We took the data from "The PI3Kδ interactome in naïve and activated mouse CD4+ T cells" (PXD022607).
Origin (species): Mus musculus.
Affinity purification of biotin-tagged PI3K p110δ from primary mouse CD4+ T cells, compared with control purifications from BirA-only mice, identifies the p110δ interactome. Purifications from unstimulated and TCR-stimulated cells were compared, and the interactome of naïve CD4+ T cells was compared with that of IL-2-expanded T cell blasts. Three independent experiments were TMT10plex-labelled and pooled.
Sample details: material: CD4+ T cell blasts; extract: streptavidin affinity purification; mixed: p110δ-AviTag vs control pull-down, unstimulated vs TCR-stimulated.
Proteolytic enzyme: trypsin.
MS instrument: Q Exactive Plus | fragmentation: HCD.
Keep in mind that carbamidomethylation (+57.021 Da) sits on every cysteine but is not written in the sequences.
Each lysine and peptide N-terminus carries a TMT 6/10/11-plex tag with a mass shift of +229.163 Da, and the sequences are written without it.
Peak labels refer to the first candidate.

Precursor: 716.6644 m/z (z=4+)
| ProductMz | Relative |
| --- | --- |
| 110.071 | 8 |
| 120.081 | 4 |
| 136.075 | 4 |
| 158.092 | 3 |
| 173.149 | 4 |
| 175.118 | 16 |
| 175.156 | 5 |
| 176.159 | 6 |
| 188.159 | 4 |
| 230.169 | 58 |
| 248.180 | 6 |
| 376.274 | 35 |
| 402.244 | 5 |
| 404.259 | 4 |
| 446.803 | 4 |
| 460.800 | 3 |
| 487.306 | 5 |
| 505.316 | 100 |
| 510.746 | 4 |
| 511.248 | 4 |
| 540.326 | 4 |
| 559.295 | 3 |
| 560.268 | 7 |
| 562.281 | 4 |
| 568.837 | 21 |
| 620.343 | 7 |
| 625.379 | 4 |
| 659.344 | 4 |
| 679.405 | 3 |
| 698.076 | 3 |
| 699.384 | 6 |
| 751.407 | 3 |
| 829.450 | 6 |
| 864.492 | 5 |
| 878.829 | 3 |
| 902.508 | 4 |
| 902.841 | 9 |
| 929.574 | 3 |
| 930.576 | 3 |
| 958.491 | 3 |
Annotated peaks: no assignments
Plausible peptides: unidentified
Observed mass: 2862.628 Da